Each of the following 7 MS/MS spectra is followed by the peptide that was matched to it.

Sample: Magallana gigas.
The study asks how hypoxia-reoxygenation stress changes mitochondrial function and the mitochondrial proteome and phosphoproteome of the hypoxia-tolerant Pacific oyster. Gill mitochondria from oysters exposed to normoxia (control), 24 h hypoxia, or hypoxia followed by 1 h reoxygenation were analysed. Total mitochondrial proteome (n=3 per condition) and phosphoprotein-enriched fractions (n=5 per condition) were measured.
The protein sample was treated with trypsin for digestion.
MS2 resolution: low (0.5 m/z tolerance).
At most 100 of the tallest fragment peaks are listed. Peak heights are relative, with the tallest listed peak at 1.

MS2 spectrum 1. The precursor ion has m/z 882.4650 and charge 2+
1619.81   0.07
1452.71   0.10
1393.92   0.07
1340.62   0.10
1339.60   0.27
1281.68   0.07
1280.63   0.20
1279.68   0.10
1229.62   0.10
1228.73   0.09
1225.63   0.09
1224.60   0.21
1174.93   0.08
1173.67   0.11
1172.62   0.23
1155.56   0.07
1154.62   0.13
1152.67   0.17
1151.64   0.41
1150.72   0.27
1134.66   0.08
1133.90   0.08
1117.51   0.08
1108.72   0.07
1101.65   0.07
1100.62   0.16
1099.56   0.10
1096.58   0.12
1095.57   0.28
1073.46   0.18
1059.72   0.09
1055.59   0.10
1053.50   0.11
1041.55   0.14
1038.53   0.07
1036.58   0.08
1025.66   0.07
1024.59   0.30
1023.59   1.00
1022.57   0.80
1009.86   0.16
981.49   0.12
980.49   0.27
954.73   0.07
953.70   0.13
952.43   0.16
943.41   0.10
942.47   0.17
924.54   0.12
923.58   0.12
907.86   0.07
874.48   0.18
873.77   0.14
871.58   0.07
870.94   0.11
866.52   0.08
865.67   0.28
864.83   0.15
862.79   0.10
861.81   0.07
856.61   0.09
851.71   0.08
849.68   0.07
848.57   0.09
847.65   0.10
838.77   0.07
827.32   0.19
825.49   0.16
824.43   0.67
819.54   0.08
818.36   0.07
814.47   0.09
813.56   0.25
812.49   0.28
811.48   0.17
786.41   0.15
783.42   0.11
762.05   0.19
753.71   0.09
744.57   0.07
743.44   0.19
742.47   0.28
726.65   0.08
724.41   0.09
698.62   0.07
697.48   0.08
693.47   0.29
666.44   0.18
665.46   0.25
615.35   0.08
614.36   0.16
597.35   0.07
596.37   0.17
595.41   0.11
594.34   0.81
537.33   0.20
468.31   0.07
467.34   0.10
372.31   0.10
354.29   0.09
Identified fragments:
- 537.33: y4
- 665.46: y6 +GA
- 812.49: y7 +F
- 1022.57: y9 +PI
- 1150.72: y10 +Q
- 1279.68: y11 +E
- 372.31: b3 +EIE
- 614.36: b5 +LE
- 742.47: b6 +Q
- 952.43: b8 +PI
- 1099.56: b9 +F
- 354.29: b3-H2O
- 467.34: b4-H2O
- 596.37: b5-H2O
- 724.41: b6-H2O
- 811.48: a7
- 924.54: a8
- 873.77: prec-H2O 2+
- 615.35: b5 isotope
Best candidate: EIELEQPIFGANYIK, very high, 98%
Calculated monoisotopic mass: 1762.9142 Da
Backbone bonds with an ion: 7 of 14
Observed mass: 1762.915 Da
Residues the ladder does not order: E1-E3, P7-I8, G10-A11, N12-K15

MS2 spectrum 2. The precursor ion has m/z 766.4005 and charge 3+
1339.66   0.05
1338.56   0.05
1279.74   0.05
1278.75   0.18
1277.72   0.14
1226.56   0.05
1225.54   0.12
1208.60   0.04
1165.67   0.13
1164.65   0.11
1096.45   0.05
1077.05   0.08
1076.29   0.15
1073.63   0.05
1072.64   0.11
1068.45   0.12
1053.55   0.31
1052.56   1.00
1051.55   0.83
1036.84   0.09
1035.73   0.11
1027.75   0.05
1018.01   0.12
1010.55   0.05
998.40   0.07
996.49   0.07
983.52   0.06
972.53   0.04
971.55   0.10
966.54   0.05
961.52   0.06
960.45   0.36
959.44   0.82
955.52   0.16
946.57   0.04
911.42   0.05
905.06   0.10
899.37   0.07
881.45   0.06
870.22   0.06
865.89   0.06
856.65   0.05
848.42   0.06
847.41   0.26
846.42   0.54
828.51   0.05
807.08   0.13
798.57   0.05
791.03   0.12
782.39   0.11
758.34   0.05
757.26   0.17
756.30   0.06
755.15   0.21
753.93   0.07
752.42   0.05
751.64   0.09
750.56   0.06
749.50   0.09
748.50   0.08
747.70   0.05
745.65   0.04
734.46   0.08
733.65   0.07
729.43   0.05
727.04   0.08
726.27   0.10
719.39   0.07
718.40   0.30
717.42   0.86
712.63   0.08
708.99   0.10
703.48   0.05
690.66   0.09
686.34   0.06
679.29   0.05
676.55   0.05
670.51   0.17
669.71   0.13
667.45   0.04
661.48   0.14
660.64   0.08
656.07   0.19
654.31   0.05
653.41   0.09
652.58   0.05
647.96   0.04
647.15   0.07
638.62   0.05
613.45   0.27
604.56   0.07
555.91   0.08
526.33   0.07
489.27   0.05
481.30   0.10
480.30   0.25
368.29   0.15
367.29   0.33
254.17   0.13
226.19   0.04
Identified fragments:
- 489.27: y4
- 717.42: y6 +PM
- 846.42: y7 +E
- 959.44: y8 +L
- 480.30: y8 2+
- 1072.64: y9 +I
- 708.99: y12 2+ +DND
- 971.55: y17 2+
- 1035.73: y18 2+ +K
- 653.41: b6
- 881.45: b8 +DI
- 996.49: b9 +D
- 555.91: b10 2+ +N
- 1225.54: b11 +D
- 613.45: b11 2+
- 1338.56: b12 +I
- 669.71: b12 2+
- 726.27: b13 2+ +L
- 791.03: b14 2+ +E
- 905.06: b16 2+ +PM
- 1076.29: b19 2+ +WGV
- 654.31: b6 isotope
- 718.40: y6 isotope
- 847.41: y7 isotope
- 960.45: y8 isotope
- 1073.63: y9 isotope
- 1226.56: b11 isotope
- 1339.66: b12 isotope
Best candidate: LNKPSIDIDNDILEPMWGVK, very high, 99%
Calculated monoisotopic mass: 2296.1773 Da
Backbone bonds with an ion: 12 of 19
Observed mass: 2296.180 Da
Residues the ladder does not order: L1-N2, P4-I6, D7-I8, P15-M16, W17-V19

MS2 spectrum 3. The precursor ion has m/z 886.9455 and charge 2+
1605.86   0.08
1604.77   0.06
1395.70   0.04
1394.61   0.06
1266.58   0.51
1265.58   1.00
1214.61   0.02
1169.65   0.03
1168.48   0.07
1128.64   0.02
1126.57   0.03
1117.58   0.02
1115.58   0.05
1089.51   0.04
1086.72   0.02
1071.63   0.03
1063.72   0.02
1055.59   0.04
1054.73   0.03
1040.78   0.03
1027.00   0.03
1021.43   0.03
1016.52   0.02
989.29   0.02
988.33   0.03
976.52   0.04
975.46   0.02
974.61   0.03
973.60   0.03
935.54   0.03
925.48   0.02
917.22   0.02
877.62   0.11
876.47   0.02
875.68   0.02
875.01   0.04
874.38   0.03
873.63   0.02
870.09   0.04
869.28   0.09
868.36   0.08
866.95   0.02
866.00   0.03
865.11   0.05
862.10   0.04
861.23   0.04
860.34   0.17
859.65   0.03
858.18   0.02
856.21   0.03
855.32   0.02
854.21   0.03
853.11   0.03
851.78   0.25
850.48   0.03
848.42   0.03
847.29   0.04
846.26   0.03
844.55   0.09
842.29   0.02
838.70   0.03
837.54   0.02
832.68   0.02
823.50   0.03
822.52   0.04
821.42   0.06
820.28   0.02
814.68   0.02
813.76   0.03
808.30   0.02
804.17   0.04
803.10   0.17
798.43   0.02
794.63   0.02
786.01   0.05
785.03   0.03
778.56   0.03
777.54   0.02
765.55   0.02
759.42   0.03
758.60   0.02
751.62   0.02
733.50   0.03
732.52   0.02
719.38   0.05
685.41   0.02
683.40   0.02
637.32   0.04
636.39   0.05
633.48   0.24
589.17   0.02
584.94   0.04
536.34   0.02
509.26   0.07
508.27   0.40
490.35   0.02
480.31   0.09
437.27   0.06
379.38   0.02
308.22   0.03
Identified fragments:
- 1168.48: y10
- 1265.58: y11 +P
- 633.48: y11 2+
- 1394.61: y12 +E
- 1604.77: y14 +PI
- 803.10: y14 2+
- 851.78: y15 2+ +P
- 868.36: b9-H2O
- 480.31: a5
- 508.27: y4 or b5
- 877.62: prec-H2O 2+
- 1169.65: y10 isotope
- 1266.58: y11 isotope
- 1395.70: y12 isotope
Best candidate: APPIEPPPSYESIYGR, very high, 98%
Calculated monoisotopic mass: 1771.8781 Da
Backbone bonds with an ion: 5 of 15
From protein: Transmembrane protein 272-like (A0A8W8KNI3)
Observed mass: 1771.876 Da
Residues the ladder does not order: P3-I4, P7-R16

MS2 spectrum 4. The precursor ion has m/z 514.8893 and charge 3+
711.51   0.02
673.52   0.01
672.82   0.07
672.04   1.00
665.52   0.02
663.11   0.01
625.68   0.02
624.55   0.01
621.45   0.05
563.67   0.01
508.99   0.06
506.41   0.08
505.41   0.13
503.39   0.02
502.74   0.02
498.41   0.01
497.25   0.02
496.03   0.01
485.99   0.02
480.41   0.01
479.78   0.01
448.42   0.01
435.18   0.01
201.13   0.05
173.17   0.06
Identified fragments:
- 621.45: y9 2+
- 672.04: y10 2+ +T
- 201.13: b2 +SI
- 497.25: y7-H2O 2+
- 173.17: a2
- 508.99: prec-H2O 3+
Best candidate: SITDDMHEEFYR, high, 90%
Calculated monoisotopic mass: 1541.6457 Da
Backbone bonds with an ion: 2 of 11
Observed mass: 1541.646 Da
Residues the ladder does not order: S1-I2, D4-R12

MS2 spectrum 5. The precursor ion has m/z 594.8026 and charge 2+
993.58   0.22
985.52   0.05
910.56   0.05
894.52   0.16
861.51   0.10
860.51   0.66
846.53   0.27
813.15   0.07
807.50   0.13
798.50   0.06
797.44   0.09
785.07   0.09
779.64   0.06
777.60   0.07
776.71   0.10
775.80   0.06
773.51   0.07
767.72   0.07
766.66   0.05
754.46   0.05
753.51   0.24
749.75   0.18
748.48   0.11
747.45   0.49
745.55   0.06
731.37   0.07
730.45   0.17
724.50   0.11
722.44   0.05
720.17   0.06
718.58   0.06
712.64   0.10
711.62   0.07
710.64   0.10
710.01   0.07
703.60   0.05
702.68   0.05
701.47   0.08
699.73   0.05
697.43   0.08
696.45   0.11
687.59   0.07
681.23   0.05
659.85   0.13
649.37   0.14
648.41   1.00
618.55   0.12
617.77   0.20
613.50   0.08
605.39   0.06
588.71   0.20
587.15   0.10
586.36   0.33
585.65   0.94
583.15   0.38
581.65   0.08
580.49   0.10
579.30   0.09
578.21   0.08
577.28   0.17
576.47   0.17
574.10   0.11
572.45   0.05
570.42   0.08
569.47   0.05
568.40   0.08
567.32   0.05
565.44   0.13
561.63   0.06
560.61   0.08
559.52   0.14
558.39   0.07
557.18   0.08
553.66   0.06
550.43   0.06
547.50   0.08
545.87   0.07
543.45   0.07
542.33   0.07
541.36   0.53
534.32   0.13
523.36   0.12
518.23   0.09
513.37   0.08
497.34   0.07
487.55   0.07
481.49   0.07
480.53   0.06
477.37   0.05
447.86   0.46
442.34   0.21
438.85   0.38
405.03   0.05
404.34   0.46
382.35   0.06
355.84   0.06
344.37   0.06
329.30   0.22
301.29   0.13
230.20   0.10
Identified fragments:
- 477.37: y4
- 648.41: y6 +GN
- 747.45: y7 +V
- 860.51: y8 +L
- 230.20: b3 +DGG
- 329.30: b4 +V
- 442.34: b5 +L
- 541.36: b6 +V
- 985.52: b10
- 730.45: y7-NH3
- 523.36: b6-H2O
- 301.29: a4
- 513.37: a6
- 570.42: a7
- 585.65: prec-H2O 2+
- 542.33: b6 isotope
- 649.37: y6 isotope
- 731.37: y7-NH3 isotope
- 748.48: y7 isotope
- 861.51: y8 isotope
Best candidate: DGGVLVGNWSGK, very high, 99%
Calculated monoisotopic mass: 1187.5935 Da
Backbone bonds with an ion: 6 of 11
Observed mass: 1187.591 Da
Residues the ladder does not order: D1-G3, G7-N8, W9-S10, G11-K12

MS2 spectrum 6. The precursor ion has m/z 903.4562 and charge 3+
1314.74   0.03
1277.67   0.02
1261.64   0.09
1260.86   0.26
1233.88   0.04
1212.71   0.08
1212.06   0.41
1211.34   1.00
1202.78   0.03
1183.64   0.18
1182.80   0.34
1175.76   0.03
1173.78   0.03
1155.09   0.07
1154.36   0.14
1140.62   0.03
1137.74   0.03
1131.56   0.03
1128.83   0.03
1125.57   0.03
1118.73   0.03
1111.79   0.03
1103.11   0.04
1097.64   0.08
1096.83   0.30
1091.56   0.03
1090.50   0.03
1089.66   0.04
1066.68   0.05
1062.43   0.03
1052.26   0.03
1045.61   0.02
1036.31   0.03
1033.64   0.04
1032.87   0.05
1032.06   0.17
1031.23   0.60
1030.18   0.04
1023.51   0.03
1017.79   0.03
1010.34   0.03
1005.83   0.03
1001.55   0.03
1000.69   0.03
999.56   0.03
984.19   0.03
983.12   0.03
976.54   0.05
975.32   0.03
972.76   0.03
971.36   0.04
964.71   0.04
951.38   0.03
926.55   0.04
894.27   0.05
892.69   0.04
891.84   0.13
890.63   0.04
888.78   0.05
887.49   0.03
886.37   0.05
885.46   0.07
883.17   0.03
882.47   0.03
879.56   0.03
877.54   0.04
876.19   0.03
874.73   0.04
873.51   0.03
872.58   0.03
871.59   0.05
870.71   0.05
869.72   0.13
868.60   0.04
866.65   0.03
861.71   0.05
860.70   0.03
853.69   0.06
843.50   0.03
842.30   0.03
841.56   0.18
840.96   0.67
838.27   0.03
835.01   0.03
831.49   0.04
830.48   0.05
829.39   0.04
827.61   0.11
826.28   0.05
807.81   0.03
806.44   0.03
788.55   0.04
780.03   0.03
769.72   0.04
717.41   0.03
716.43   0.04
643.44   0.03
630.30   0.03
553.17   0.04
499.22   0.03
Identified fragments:
- 1131.56: y11
- 869.72: y17 2+
- 1031.23: y20 2+ +PLL
- 1096.83: y21 2+ +M
- 1154.36: y22 2+ +D
- 1182.80: y23 2+ +G
- 1211.34: y24 2+ +G
- 840.96: y25 3+ +V
- 1260.86: y25 2+ or y12
Best candidate: STVGGDMPLLSLGGYEKDAESVLNGAK, high, 90%
Calculated monoisotopic mass: 2707.3375 Da
Backbone bonds with an ion: 8 of 26
Observed mass: 2707.347 Da
Residues the ladder does not order: S1-T2, P8-L10, S11-E16, K17-K27

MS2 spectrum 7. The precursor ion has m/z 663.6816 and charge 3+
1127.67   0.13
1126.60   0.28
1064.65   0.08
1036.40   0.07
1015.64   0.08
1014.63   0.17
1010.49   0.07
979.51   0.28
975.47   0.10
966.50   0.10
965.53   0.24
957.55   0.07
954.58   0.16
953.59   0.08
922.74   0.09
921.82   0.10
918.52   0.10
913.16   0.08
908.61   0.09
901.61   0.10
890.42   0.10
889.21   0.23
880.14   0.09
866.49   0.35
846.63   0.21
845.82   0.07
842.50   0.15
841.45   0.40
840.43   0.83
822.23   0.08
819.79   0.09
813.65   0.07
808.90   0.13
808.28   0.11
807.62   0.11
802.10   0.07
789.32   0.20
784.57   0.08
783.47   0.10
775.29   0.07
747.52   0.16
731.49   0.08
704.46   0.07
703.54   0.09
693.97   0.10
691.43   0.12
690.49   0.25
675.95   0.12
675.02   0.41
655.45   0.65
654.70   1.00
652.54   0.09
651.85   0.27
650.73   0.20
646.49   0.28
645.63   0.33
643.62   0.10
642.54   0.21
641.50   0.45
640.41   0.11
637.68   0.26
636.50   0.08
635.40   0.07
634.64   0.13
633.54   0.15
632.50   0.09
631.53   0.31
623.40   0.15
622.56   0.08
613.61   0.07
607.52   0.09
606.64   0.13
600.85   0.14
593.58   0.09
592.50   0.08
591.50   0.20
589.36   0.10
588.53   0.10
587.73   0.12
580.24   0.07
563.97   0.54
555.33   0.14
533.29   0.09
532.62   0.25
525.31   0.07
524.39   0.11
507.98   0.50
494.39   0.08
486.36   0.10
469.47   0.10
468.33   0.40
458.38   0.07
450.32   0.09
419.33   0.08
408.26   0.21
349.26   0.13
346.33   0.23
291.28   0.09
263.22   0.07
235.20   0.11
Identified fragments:
- 690.49: y6
- 1014.63: y9 +PQV
- 507.98: y9 2+
- 587.73: y10 2+ +C(+57.02)
- 631.53: y11 2+ +S
- 675.02: y12 2+ +S
- 731.49: y13 2+ +I
- 845.82: y15 2+ +LD
- 889.21: y16 2+ +S
- 975.47: b9
- 600.85: b11 2+ +PQ
- 822.23: b15 2+
- 458.38: y4-NH3
- 623.40: b6-H2O
- 957.55: b9-H2O
- 641.50: b6 or b12-H2O 2+
- 789.32: y7 or y14 2+
- 691.43: y6 isotope
- 1015.64: y9 isotope
Best candidate: LVSLDISSC(+57.02)PQVTNQSLK, very high, 99%
Calculated monoisotopic mass: 1988.0248 Da
Backbone bonds with an ion: 10 of 17
Observed mass: 1988.023 Da
Residues the ladder does not order: L1-V2, L4-D5, P10-Q11, T13-Q15, S16-K18